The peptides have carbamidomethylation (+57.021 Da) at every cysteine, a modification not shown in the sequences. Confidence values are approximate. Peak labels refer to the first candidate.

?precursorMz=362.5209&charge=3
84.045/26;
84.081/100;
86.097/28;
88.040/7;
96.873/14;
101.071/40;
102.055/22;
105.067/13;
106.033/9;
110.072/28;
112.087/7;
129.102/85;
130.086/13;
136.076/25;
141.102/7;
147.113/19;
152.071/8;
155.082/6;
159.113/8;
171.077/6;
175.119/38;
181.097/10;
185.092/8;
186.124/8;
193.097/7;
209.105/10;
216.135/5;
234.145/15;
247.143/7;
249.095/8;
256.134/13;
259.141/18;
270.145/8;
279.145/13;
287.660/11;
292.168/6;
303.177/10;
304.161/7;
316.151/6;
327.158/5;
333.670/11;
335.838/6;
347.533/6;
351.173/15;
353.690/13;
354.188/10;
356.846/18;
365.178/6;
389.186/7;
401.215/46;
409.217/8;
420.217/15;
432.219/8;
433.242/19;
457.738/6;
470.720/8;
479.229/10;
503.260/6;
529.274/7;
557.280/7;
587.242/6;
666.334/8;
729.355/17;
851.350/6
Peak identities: 175.119 y1, 304.161 y2, 401.215 y3, 529.274 y4, 666.334 y5, 333.670 y5++, 479.229 y7++, 292.168 b2, 420.217 b3, 557.280 b4, 279.145 b4++, 256.134 y4-H2O++, 389.186 y6-NH3++, 470.720 y7-NH3++, 270.145 b4-H2O++, 356.846 precursor-NH3+++, 84.045 E-H2O immonium, 84.081 K-NH3 immonium, 101.071 Q immonium, 102.055 E immonium, 110.072 H immonium, 112.087 R-NH3 immonium, 136.076 Y immonium
Sequence: KYQHQPER (prob. 99%)
Mods: none; Chemical formula: C47H72N16O14; Monoisotopic mass: 1084.5414 Da; Precursor mass error: -0.5 ppm; Share of listed intensity explained: 49%; Bond coverage: 7 of 7; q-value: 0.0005; Measured neutral mass: 1084.541 Da; Order taken from the database: none

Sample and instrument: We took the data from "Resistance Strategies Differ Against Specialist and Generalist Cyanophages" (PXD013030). The sample: organism: Synechococcus; treatment: cyanophage infection. The peptides result from digestion with trypsin. The fragmentation method was HCD, and the measurements were made on Q Exactive.